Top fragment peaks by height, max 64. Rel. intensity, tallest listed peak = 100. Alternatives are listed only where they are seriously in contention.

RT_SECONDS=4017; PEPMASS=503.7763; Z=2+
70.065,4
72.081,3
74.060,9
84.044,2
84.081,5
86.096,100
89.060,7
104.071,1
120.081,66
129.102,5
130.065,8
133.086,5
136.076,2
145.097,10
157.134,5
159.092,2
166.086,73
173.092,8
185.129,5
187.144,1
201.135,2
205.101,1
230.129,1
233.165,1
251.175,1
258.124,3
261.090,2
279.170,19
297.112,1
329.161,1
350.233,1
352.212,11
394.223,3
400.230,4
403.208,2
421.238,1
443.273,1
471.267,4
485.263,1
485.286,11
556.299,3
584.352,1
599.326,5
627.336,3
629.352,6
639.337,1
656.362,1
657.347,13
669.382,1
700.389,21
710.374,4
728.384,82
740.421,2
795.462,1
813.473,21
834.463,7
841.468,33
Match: TAARAWALF
Posterior probability: 0.99
Theoretical neutral mass: 1005.5396 Da
Error: -1.5 ppm
Bonds covered: 6 of 8
Protein: Dolichyl-diphosphooligosaccharide--protein glycosyltransferase 48 kDa subunit (DDOST, P39656)
Observed mass: 1005.538 Da
Residues the ladder does not order: T1-A2, A3-R4
Marked peaks: 166.086 y1, 279.170 y2, 834.463 y7, 173.092 b2, 400.230 b4, 471.267 b5, 657.347 b6, 728.384 b7, 841.468 b8, 421.238 b8^2, 639.337 b6-18, 710.374 b7-18, 74.060 a1, 145.097 a2, 443.273 a5, 629.352 a6, 700.389 a7, 813.473 a8, 157.134 internal AL-28, 185.129 internal AL, 230.129 internal AW-28, 258.124 internal AW, 329.161 internal AWA, 485.263 internal ARAW, 86.096 imm(L/I), 120.081 imm(F), 159.092 imm(W)

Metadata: Species in the dataset: Homo sapiens and Human immunodeficiency virus 1. Recorded for this sample: strain: CD4.221-C*12:02; material: B lymphoblastoid cells; treatment: HIV-1 NL4-3 PolV472A infection; genotype: virus Pol V472A mutant; time: 3 days post infection; extract: HLA class I peptides (W6/32 immunoprecipitation); fraction: even fraction pool. The spectra come from peptides that were not subjected to protease digestion. The mass spectrometer was Q Exactive HF.